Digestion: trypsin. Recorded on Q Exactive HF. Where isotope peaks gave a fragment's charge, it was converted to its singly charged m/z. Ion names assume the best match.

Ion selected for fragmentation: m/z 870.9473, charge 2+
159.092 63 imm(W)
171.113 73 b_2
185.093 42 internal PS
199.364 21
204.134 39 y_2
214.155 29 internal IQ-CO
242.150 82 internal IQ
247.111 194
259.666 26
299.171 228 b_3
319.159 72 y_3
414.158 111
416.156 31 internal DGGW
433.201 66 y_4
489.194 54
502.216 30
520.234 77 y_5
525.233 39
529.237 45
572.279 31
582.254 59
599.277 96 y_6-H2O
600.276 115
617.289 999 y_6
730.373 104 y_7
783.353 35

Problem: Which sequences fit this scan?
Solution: GIQLADGGWLIPSNDGK, probability 0.99

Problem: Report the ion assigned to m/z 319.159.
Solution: Ion y_3 is the peak at m/z 319.159: the last 3 residues (DGK), charge 1+.

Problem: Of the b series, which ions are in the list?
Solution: b2 and b3.